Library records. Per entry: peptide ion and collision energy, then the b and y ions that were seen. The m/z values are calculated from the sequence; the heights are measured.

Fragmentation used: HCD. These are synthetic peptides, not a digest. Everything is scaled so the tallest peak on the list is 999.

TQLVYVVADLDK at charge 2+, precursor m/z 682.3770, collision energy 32
147.11 131 y1
230.11 999 b2
343.20 331 b3
375.22 87 y3
490.25 107 y4
561.29 385 y5
605.33 88 b5
660.36 217 y6
922.49 438 y8
1021.56 53 y9
1134.64 132 y10

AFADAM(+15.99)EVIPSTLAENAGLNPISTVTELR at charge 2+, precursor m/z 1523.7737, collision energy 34
175.12 512 y1
288.20 618 y2
405.18 259 b4
417.25 179 y3
476.21 268 b5
518.29 347 y4
617.36 181 y5
623.25 207 b6
718.41 260 y6
752.29 671 b7
805.44 501 y7
851.36 546 b8
964.44 168 b9
1015.58 999 y9
1129.62 306 y10
1299.73 367 y12
1484.81 222 y14
1684.89 190 y16

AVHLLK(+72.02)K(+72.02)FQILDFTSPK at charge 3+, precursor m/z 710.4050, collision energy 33
147.11 312 y1
244.17 485 y2
308.17 320 b3
331.20 346 y3
421.26 396 b4
432.25 164 y4
467.79 540 b7++
534.34 361 b5
579.31 256 y5
694.34 644 y6
734.46 999 b6
807.42 989 y7
920.51 538 y8
934.57 892 b7
1048.57 328 y9
1081.64 236 b8
1195.64 151 y10
1209.70 246 b9

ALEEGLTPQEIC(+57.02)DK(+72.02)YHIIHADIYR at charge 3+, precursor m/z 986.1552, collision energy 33
175.12 413 y1
185.13 647 b2
314.17 256 b3
338.18 140 y2
451.27 599 y3
500.24 89 b5
566.29 203 y4
613.32 78 b6
637.33 281 y5
714.37 101 b7
750.90 89 y11++
774.39 999 y6
808.41 66 y12++
887.47 950 y7
1000.56 559 y8
1137.62 809 y9
1300.68 380 y10
1500.80 372 y11
1615.82 130 y12

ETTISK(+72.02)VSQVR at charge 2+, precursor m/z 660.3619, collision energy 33
175.12 181 y1
231.10 37 b2
274.19 57 y2
332.15 62 b3
394.73 13 y6++
402.25 54 y3
438.25 17 y7++
445.23 5 b4
489.28 324 y4
494.79 8 y8++
588.35 310 y5
788.46 219 y6
875.49 999 y7
988.58 209 y8
1089.63 152 y9
1145.60 7 b10

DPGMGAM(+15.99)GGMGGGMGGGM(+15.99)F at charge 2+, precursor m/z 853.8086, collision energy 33
166.09 245 y1
213.09 146 b2
270.11 224 b3
313.12 22 y2
401.15 66 b4
458.17 86 b5
484.19 35 y5
529.21 224 b6
676.24 189 b7
733.26 58 b8
790.29 189 b9
921.33 328 b10
978.35 131 b11
1035.37 142 b12
1092.39 999 b13
1223.43 136 b14
1280.45 44 b15
1337.47 23 b16
1394.50 231 b17

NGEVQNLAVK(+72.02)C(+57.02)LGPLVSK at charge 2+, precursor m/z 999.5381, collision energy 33
147.11 332 y1
172.07 522 b2
234.14 871 y2
301.11 999 b3
333.21 208 y3
400.18 216 b4
528.24 91 b5
543.35 547 y5
563.30 160 b10++
600.37 834 y6
642.28 63 b6
713.46 232 y7
755.37 208 b7
826.41 123 b8
1243.71 238 y11

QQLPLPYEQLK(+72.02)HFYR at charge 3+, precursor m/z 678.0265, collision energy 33
175.12 312 y1
243.13 48 y3++
257.12 218 b2
311.66 52 y4++
338.18 138 y2
370.21 87 b3
485.25 255 y3
596.81 91 y8++
622.31 241 y4
678.34 133 y9++
726.87 999 y10++
783.41 103 y11++
822.43 280 y5
831.94 145 y12++
888.48 70 y13++
935.51 157 y6
1063.57 200 y7
1192.61 206 y8
1355.67 108 y9
1452.73 286 y10
1565.81 43 y11

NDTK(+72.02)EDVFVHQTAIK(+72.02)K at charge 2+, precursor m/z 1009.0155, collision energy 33
147.11 160 y1
230.08 348 b2
331.12 171 b3
347.23 999 y2
460.31 190 y3
531.24 119 b4
531.35 154 y4
632.40 264 y5
660.28 82 b5
679.38 22 y11++
743.90 35 y12++
760.46 252 y6
775.31 162 b6
843.96 50 y13++
874.38 92 b7
894.48 110 y14++
897.52 681 y7
996.58 261 y8
1021.45 63 b8
1120.52 43 b9
1143.65 455 y9
1242.72 171 y10
1257.57 101 b10
1357.75 306 y11
1385.63 75 b11
1486.79 264 y12
1557.72 91 b13
1670.80 93 b14
1686.91 79 y13

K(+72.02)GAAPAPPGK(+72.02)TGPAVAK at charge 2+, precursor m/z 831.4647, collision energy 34
147.11 78 y1
218.15 40 y2
258.14 207 b2
317.22 42 y3
329.18 999 b3
400.22 203 b4
485.31 40 y5
497.27 69 b5
499.29 408 y10++
542.33 88 y6
547.81 464 y11++
568.31 105 b6
643.38 95 y7
900.51 59 y9
997.57 160 y10
1094.62 928 y11
1165.66 118 y12
1262.71 510 y13
1333.75 53 y14

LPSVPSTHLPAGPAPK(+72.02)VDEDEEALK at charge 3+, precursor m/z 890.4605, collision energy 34
147.11 139 y1
211.14 202 b2
260.20 102 y2
298.18 595 b3
331.23 103 y3
397.24 329 b4
410.22 188 b8++
460.28 77 y4
466.76 128 b9++
515.29 22 b10++
550.81 17 b11++
579.32 67 b12++
589.32 147 y5
624.30 15 y10++
627.85 22 b13++
663.36 43 b14++
672.83 944 y11++
708.35 26 y12++
756.88 81 y13++
785.39 42 y14++
811.95 14 b16++
819.44 296 b8
833.39 180 y7
869.43 170 y16++
925.97 39 y17++
932.52 397 b9
948.42 447 y8
994.50 22 y18++
1047.48 475 y9
1100.61 77 b11
1137.07 226 y21++
1157.63 156 b12
1230.12 54 y23++
1247.60 152 y10
1325.72 225 b14
1344.65 999 y11
1415.69 119 y12
1512.74 111 y13
1569.76 139 y14
1640.80 51 y15
1737.85 454 y16